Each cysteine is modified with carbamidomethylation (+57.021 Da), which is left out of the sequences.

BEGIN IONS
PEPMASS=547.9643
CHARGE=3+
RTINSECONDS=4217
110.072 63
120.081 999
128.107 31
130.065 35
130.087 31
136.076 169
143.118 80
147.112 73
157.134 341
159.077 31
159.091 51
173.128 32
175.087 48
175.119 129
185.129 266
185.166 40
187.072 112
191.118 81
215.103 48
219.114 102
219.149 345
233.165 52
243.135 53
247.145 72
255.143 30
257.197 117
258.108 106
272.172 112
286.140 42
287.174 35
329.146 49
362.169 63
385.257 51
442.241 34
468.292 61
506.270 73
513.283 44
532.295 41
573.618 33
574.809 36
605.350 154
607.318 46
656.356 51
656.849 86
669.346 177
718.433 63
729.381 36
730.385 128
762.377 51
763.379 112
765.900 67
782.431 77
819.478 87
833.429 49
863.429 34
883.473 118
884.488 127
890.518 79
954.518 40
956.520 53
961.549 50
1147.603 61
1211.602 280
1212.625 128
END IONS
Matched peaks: 175.119 [y(1)] | 272.172 [y(2)] | 385.257 [y(3)] | 532.295 [y(4)] | 669.346 [y(5)] | 782.431 [y(6)] | 883.473 [y(7)] | 442.241 [y(7)++] | 954.518 [y(8)] | 513.283 [y(9)++] | 1211.602 [y(11)] | 729.381 [y(13)++] | 185.129 [b(2)] | 255.143 [y(2)-NH3] | 468.292 [y(4)-CH4SO] | 605.350 [y(5)-CH4SO] | 718.433 [y(6)-CH4SO] | 819.478 [y(7)-CH4SO] | 890.518 [y(8)-CH4SO] | 157.134 [a(2)] | 159.077 [DA-CO internal] | 187.072 [DA internal] | 191.118 [AF-CO internal] | 215.103 [VD internal] | 219.114 [AF internal] | 219.149 [FV-CO internal] | 247.145 [FV internal] | 258.108 [DAA internal] | 286.140 [VDA internal] | 329.146 [DAAA internal] | 362.169 [FVD internal] | 110.072 [immonium H] | 120.081 [immonium F]
Peptide call: IAFVDAAATLHM(ox)LPR (0.99)
Modifications: oxidation on M12
Molecular formula: C74H120N20O20S
Calculated mass: 1640.8708 Da
Precursor mass error: +0.1 ppm
Matched intensity: 68%
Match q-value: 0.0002
Protein match: Glycerol-3-phosphate dehydrogenase (Gpo3, Q8MR87)
Taxon: Drosophila melanogaster

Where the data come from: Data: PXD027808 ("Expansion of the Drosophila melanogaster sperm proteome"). Species: Drosophila melanogaster. Sperm in LDS buffer with reducing agent, 1D SDS-PAGE, in-gel trypsin digestion; nano C18 EASY-spray column, 120 min acetonitrile gradient; Q Exactive, data-dependent Top 20 MS/MS. Sample details: strain: w1118; material: sperm from seminal vesicles; time: 7 days old; medium: cornmeal medium. Protein cleavage by trypsin. Acquisition was done on Q Exactive.